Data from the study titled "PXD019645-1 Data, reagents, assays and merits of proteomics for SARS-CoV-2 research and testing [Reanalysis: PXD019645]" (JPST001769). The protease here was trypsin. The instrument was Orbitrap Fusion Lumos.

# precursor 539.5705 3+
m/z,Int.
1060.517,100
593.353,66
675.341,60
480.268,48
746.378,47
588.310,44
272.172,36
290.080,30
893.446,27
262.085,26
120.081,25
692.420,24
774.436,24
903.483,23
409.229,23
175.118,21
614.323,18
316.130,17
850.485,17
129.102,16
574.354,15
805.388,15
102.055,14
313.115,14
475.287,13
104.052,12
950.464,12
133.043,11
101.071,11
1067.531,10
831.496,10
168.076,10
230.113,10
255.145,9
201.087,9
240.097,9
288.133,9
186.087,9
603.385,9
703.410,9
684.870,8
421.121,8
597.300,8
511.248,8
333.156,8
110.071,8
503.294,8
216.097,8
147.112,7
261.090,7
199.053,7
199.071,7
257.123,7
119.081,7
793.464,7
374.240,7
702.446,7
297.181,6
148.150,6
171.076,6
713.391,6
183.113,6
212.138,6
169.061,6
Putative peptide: C[Carbamidomethyl]EMEGC[Carbamidomethyl]GTVLAHPR (prob. 99%)
Modified residues: carbamidomethylation on C1 and carbamidomethylation on C6
Error: -0.5 ppm
Measured neutral mass: 1615.690 Da
Fragment ions: 593.35 y(5); 480.27 y(4); 272.17 y(2); 290.08 b(2); 262.09 a(2); 692.42 y(6); 409.23 y(3); 175.12 y(1); 850.49 y(8); 102.06 immonium E; 104.05 immonium M; 133.04 a(1); 1067.53 y(10); 255.15 y(2)-17; 421.12 b(3); 110.07 immonium H; 793.46 y(7); 297.18 y(5)(2+)